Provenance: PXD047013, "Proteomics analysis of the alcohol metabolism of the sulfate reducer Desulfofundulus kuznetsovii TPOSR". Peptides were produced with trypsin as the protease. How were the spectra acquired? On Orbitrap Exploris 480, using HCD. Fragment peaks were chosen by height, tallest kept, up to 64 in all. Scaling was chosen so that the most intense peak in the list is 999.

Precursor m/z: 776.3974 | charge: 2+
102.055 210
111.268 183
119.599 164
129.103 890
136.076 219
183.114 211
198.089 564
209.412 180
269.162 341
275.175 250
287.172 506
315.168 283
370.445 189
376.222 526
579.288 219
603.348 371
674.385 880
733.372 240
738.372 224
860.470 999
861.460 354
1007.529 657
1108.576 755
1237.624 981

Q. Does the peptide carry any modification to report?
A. No.

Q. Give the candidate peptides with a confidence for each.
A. GTGVETFWANITAGK
Chance of being right: 0.99

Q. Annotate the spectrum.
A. 102.055: immonium E, 129.103: y1-H2O, 198.089: b3-H2O, 275.175: y3, 287.172: a4, 315.168: b4, 376.222: y4, 603.348: y6, 674.385: y7, 860.470: y8, 1007.529: y9, 1108.576: y10, 1237.624: y11